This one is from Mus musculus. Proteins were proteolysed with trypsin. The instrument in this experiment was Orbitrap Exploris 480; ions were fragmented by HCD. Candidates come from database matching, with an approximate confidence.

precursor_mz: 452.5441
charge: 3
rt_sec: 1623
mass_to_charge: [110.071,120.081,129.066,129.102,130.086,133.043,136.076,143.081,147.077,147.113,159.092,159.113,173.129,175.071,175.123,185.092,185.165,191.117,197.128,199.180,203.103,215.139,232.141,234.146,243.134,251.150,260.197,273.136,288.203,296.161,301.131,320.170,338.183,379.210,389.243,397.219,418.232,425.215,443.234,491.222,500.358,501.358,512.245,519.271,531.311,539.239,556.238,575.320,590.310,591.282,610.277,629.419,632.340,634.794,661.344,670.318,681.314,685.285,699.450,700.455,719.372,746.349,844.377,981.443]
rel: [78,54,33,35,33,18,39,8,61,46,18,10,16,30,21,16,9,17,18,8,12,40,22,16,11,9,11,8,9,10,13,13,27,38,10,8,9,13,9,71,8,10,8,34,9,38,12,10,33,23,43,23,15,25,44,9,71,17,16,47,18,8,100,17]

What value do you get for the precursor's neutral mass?
M = (m/z − 1.00728) × 3 = 1354.610 Da.

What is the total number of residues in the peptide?
12 residues long.

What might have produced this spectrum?
SSSLHYAAC(cam)FGR
Chance of being right: 0.99

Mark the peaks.
232.141: y2
379.210: y3
539.239: y4
610.277: y5
681.314: y6
844.377: y7
981.443: y8
491.222: y8++
591.282: y10++
634.794: y11++
175.071: b2
512.245: b5
746.349: b7
147.077: a2
143.081: internal AA
251.150: internal LH
273.136: internal HY-CO
301.131: internal HY
320.170: internal SLH-H2O
338.183: internal SLH
425.215: internal SSLH
110.071: immonium H
120.081: immonium F
133.043: immonium C(cam)
136.076: immonium Y

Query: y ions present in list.
y2, y3, y4, y5, y6, y7, y8, y10 and y11.

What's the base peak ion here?
The peak at m/z 844.377 is the ion y7, which here means the last 7 residues (YAACFGR), charge 1+.

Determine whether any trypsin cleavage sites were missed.
No.